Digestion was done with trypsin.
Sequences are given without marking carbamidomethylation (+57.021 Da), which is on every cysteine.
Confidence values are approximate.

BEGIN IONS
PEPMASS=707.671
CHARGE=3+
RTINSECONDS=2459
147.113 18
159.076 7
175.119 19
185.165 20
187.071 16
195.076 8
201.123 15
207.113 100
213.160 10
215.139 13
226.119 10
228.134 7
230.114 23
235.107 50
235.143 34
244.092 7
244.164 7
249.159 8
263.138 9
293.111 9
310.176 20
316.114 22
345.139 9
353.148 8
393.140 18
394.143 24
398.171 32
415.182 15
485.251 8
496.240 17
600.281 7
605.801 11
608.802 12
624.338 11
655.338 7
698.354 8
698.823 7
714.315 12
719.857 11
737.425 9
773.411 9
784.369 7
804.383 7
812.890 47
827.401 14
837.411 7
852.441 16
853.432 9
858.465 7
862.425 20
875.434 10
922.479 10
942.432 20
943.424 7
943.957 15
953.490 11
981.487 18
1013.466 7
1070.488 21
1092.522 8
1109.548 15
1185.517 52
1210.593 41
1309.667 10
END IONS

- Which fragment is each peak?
  147.113 [y(1)+ +K], 310.176 [y(2)+ +Y], 496.240 [y(4)+ +GE], 624.338 [y(5)+ +K], 737.425 [y(6)+ +I], 852.441 [y(7)+ +D], 981.487 [y(8)+ +E], 1109.548 [y(9)+ +Q], 1210.593 [y(10)+ +T], 605.801 [y(10)++], 1309.667 [y(11)+ +V], 655.338 [y(11)++], 719.857 [y(12)++ +E], 784.369 [y(13)++ +E], 812.890 [y(14)++ +G], 862.425 [y(15)++ +V], 943.957 [y(16)++ +Y], 235.107 [b(2)+ +SF], 398.171 [b(3)+ +Y], 1092.522 [y(9)-NH3+], 804.383 [b(14)-H2O++], 207.113 [a(2)+], 159.076 [int(GE-CO)], 187.071 [int(GE)], 201.123 [int(VT)], 230.114 [int(TQ)], 235.143 [int(YV-CO)], 263.138 [int(YV)], 293.111 [int(EY)], 316.114 [int(GEE)], 415.182 [int(VGEE)]

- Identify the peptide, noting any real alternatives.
  1. SFYVGEEVTQEDIKGEYK (0.99)

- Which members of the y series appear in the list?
  y1, y2, y4, y5, y6, y7, y8, y9, y10, y11, y12, y13, y14, y15 and y16.